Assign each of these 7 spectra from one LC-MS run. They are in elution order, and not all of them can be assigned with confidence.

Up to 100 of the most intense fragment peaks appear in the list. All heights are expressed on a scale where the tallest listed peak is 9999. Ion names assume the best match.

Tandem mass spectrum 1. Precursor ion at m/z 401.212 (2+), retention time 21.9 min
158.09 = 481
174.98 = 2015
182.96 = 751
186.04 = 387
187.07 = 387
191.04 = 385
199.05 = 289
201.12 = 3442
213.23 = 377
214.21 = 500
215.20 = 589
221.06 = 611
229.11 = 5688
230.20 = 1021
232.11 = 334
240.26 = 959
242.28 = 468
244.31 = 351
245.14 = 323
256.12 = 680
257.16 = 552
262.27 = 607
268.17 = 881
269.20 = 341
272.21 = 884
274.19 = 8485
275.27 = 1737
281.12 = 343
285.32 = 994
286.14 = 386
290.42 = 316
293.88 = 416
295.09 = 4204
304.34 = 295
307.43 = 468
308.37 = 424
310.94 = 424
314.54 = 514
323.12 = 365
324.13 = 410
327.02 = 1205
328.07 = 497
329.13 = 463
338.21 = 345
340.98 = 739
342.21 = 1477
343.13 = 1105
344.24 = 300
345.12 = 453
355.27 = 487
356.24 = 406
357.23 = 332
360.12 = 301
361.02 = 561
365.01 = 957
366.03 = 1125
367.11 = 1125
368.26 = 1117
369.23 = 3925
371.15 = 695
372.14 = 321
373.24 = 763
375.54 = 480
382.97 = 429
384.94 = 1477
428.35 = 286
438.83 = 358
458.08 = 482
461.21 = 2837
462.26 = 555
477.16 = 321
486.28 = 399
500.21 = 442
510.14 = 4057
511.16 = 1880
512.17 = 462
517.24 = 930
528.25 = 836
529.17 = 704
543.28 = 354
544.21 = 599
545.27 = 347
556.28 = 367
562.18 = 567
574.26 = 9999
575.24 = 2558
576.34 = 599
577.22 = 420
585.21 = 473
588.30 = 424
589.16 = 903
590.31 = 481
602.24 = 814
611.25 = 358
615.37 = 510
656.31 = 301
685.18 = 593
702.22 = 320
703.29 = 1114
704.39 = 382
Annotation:
y(1) +R 174.98
y(2) +V 274.19
y(4) +QD 517.24
b(2) +QG 186.04
b(3) +V 285.32
b(5) +QD 528.25
b(3)-NH3 268.17
b(5)-H2O 510.14
Candidate peptides: {"QGVQDVR": "70%"}

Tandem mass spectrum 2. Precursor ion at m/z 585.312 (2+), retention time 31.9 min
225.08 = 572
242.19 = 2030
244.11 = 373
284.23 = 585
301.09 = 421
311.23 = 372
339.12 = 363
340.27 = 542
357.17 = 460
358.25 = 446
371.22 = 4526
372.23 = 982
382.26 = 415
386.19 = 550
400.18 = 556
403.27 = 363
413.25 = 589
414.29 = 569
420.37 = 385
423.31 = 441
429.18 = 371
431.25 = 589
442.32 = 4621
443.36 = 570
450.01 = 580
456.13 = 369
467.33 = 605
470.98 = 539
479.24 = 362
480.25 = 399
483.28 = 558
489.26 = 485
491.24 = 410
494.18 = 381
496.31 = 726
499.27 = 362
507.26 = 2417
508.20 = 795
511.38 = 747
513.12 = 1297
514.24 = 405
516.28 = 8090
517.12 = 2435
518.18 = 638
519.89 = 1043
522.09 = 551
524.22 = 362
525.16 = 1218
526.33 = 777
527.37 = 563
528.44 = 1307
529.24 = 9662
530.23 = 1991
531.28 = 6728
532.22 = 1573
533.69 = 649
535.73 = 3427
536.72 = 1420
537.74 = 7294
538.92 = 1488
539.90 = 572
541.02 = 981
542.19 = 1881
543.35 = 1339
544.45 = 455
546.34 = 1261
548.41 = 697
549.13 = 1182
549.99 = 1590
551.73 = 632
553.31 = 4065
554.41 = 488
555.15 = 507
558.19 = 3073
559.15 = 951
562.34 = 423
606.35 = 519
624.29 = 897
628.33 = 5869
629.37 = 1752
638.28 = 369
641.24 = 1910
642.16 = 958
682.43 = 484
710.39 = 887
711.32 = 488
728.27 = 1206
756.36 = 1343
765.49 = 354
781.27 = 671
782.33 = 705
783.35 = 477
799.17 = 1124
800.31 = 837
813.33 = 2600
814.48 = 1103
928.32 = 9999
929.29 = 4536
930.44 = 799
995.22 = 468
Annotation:
y(3) +PVR 371.22
y(4) +A 442.32
y(5) +S 529.24
y(6) +V 628.33
y(7) +Q 756.36
y(8) +G 813.33
y(9) +D 928.32
b(2) +LQ 242.19
b(3) +D 357.17
b(5) +GQ 542.19
b(6) +V 641.24
b(7) +S 728.27
y(10)-H2O^2 519.89
b(2)-NH3 225.08
b(3)-H2O 339.12
b(5)-H2O 524.22
b(5)-NH3 525.16
b(6)-NH3 624.29
b(8)-H2O 781.27
b(8)-NH3 782.33
a(4) 386.19
y(3) iso1 372.23
y(4) iso1 443.36
y(5) iso1 530.23
y(6) iso1 629.37
b(6) iso1 642.16
y(8) iso1 814.48
y(9) iso1 929.29
Candidate peptides: {"LQDGQVSAPVR": "99%"}
Intensity explained: 44%
Bond coverage: 7 of 10
Species: Pseudomonas putida
Residues whose order the peaks leave open: L1-Q2, P9-R11

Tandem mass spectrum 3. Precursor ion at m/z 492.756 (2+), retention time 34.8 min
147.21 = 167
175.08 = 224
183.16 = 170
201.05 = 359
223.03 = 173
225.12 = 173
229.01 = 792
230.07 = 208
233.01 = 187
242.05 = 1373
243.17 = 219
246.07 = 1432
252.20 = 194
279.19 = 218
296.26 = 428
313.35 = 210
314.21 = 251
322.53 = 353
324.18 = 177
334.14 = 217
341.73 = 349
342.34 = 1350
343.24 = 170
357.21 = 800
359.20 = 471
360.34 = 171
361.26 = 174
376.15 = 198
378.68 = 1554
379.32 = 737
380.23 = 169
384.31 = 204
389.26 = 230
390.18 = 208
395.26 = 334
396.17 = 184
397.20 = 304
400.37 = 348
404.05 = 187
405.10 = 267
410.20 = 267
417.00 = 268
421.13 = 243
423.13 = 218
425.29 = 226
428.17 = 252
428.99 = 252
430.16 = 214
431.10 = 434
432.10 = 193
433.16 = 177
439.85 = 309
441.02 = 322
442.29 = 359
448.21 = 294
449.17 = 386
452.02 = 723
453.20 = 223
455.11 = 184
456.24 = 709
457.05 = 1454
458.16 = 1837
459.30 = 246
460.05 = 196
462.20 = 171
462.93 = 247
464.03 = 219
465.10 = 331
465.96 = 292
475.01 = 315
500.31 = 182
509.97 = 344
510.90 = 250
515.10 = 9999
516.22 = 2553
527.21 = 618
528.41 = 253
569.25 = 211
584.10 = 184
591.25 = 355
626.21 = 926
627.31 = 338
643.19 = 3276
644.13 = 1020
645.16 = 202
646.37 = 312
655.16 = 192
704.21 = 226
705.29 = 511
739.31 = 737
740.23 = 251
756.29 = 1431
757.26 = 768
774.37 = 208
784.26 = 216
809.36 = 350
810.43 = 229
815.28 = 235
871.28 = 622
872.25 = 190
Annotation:
y(1) +R 175.08
y(2) +A 246.07
y(4) +PD 458.16
y(5) +G 515.10
y(6) +Q 643.19
y(7) +I 756.29
y(7)^2 378.68
y(8) +D 871.28
b(5) 527.21
y(6)-NH3 626.21
a(2) 201.05
a(3) 314.21
y(4) iso1 459.30
y(5) iso1 516.22
b(5) iso1 528.41
y(6)-NH3 iso1 627.31
y(6) iso1 644.13
y(7) iso1 757.26
y(8) iso1 872.25
Candidate peptides: {"IDIQGPDAR": "99%"}
Intensity explained: 51%
Bond coverage: 7 of 8
Species: Pseudomonas putida
Residues whose order the peaks leave open: P6-D7

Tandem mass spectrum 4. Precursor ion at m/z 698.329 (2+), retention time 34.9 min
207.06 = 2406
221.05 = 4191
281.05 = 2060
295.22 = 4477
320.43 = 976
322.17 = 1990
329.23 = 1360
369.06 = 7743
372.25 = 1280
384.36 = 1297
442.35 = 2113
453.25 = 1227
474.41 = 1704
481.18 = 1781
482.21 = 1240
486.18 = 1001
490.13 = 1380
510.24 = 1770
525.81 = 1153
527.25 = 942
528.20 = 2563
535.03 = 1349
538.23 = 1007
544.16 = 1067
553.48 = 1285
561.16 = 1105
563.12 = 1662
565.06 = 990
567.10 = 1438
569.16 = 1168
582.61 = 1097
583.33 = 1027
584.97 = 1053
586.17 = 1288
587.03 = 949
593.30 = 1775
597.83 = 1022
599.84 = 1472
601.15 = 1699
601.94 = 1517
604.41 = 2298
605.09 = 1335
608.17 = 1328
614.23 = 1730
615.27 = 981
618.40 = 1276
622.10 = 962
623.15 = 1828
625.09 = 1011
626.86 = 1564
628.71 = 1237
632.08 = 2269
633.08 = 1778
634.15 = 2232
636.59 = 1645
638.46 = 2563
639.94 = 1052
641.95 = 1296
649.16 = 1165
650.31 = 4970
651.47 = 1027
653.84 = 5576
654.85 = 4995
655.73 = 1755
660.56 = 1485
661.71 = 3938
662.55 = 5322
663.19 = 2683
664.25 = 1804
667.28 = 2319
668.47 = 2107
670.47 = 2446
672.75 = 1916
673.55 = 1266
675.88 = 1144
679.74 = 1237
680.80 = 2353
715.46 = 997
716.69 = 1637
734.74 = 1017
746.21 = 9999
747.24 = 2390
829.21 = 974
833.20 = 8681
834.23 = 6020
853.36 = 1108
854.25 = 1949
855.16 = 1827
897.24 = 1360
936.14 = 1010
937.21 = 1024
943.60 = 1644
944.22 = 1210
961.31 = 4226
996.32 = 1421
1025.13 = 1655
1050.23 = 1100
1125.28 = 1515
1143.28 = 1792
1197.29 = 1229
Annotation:
y(5) 649.16
y(6) +P 746.21
y(7) +S 833.20
y(8) +Q 961.31
b(3) +YAS 322.17
b(5) +LQ 563.12
b(6) +S 650.31
a(2) 207.06
b(6) iso1 651.47
y(7) iso1 834.23
Candidate peptides: {"YASLQSPPTM(ox)ER": "90%"}
Intensity explained: 21%
Bond coverage: 5 of 11
Species: Pseudomonas putida
Residues whose order the peaks leave open: Y1-S3, P8-R12

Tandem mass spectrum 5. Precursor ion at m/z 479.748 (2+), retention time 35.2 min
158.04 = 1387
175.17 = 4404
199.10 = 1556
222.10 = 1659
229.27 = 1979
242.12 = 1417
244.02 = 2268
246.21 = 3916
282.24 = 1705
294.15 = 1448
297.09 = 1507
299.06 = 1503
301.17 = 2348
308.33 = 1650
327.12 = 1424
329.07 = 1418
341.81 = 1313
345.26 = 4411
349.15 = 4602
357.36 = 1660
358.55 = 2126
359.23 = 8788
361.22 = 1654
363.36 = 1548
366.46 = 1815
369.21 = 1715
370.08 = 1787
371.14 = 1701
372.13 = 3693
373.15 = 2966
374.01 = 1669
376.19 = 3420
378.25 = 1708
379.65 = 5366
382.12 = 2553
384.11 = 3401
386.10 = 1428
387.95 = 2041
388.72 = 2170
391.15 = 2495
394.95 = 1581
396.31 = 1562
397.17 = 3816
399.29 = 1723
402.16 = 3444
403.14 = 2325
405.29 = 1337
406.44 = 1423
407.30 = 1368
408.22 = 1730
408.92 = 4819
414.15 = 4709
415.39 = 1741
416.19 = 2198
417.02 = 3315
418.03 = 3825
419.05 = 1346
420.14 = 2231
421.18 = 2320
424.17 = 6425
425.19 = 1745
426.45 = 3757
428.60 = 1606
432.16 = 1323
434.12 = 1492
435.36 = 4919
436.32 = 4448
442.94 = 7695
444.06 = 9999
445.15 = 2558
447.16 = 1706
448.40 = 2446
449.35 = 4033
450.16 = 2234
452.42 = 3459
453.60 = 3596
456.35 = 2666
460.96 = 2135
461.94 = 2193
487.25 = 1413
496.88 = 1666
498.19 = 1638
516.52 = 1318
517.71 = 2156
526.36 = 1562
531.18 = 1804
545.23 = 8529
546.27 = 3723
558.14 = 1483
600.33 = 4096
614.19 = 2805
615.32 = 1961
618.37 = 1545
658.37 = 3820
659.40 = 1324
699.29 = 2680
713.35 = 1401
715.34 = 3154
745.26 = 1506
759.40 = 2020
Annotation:
y(1) +R 175.17
y(2) +A 246.21
y(6) 715.34
b(5) 487.25
b(7) +II 713.35
y(3) or b(4) 359.23
y(5) or b(6) 600.33
Candidate peptides: {"DGADQIIAR": "65%"}

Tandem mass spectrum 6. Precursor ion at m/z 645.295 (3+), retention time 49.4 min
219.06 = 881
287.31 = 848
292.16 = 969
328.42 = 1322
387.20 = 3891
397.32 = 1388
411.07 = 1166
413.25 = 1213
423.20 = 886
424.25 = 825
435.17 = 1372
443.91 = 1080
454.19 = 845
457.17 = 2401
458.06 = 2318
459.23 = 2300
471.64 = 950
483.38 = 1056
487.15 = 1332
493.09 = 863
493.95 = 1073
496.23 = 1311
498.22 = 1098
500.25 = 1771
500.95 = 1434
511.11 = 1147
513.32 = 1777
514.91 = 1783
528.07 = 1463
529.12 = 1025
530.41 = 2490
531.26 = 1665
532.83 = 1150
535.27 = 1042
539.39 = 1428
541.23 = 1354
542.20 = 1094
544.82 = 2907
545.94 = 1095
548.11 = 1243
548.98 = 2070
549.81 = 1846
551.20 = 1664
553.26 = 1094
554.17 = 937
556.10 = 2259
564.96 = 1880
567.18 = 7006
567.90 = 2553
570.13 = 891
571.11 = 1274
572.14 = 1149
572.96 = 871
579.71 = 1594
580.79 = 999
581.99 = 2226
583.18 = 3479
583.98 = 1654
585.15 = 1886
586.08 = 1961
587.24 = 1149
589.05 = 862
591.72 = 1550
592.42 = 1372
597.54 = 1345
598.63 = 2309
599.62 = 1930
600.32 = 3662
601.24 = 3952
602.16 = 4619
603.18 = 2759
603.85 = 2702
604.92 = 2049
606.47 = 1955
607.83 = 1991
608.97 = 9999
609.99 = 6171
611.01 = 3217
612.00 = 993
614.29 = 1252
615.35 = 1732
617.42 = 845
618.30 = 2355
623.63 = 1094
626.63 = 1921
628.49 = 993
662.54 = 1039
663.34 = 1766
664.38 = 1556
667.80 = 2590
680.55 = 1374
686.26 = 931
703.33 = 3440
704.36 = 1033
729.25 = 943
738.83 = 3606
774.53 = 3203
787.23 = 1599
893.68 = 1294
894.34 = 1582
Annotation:
y(2) +AE 219.06
y(4) +PA 387.20
y(7) +AAA 600.32
y(8) +E 729.25
b(6) 513.32
b(7) +T 614.29
b(14)^2 703.33
b(15)^2 +A 738.83
b(16)^2 +A 774.53
Candidate peptides: {"NNVAGGTEVYAEEAAAPAAE": "90%"}
Intensity explained: 12%
Bond coverage: 8 of 19
Species: Pseudomonas putida
Residues whose order the peaks leave open: N1-G6, E8-E12, P17-A18, A19-E20

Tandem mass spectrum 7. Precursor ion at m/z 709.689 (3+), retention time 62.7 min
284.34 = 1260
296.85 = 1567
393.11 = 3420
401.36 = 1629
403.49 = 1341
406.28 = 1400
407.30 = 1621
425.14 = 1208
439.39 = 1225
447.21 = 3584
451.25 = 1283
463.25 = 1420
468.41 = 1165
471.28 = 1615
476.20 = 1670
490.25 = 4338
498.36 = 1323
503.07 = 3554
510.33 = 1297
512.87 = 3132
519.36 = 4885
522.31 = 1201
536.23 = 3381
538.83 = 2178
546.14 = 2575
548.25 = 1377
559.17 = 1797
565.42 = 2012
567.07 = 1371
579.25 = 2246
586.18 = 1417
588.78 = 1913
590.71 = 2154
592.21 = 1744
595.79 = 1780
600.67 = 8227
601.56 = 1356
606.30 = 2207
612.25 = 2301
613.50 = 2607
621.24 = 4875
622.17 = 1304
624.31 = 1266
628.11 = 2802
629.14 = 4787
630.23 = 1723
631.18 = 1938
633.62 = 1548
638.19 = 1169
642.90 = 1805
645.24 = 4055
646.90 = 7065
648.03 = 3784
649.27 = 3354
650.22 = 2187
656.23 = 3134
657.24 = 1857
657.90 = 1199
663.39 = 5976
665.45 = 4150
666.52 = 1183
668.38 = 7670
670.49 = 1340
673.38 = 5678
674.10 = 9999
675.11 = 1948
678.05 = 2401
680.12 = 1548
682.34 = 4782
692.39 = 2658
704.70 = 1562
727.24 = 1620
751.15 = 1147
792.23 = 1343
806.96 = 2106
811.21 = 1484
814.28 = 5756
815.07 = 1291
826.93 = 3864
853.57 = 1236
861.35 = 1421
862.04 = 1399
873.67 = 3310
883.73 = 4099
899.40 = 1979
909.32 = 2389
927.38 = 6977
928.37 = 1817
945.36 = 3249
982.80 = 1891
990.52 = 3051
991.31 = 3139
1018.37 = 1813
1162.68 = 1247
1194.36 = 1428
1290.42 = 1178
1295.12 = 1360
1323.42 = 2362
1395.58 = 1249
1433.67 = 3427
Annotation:
y(3) +C(cam)VK 406.28
y(4) +L 519.36
y(9) 990.52
y(11)^2 +PL 600.67
b(8) 814.28
b(9) +L 927.38
b(10)^2 +P 512.87
b(12) +LG 1194.36
b(13) +E 1323.42
b(17)^2 861.35
b(19)^2 +C(cam)V 991.31
b(4)-H2O 425.14
b(9)-H2O 909.32
b(9) iso1 928.37
Candidate peptides: {"VIDDAGNELPLGEVGELC(cam)VK": "90%"}
Intensity explained: 18%
Bond coverage: 9 of 19
Species: Pseudomonas putida
Residues whose order the peaks leave open: V1-E8, V14-E16, C18-V19

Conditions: The sample material stems from Pseudomonas putida KT2440. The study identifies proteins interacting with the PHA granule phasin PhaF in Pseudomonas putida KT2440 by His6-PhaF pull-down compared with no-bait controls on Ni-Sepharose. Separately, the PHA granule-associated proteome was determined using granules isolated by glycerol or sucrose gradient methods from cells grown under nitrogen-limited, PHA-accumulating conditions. Sample details: strain: KT2440; material: PHA granules; medium: M63 nitrogen-limited minimal medium with 15 mM sodium octanoate; time: 24 hours; extract: glycerol gradient granule isolation. Peptides were generated by digestion with trypsin. Tandem mass spectra were obtained on LTQ Orbitrap Velos by means of CID fragmentation. Fragment tolerance: 0.5 m/z.